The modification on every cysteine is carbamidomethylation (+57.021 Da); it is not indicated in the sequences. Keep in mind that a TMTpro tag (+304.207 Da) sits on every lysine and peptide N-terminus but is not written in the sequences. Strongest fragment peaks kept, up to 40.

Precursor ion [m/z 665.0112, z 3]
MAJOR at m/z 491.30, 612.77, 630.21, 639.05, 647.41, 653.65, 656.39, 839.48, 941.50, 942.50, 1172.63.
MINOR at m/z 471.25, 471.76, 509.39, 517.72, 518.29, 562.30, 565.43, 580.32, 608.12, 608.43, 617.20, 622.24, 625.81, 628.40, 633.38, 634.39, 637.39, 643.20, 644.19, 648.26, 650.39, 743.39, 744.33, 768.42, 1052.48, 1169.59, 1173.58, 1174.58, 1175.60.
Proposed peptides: {"SSTPSSSNPTPEIGTAR": "good"}
Formula: C76[13C]7H138N22[15N]2O32; Mass error: +1.7 ppm; Share of listed intensity explained: 14%; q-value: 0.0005; Order not shown by the fragments: S1-T3, P4-N8, P9-T10, P11-R17
Peak assignments: y9+ 941.50 | b3+ 580.32 | y7+ 743.39 | y9++ 471.25 | b3-H2O+ 562.30 | y6-H2O+ 628.40 | b8+ 1052.48 | b10++ 625.81 | y7+ iso1 744.33

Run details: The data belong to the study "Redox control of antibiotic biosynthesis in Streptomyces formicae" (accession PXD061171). Sample from Streptomyces formicae. Experimental condition: material: whole-cell biomass; medium: SFM agar; time: 5 days growth. Enzyme: trypsin. Measured on Orbitrap Eclipse (CID). Low-resolution MS/MS; allow 0.5 m/z on fragment masses.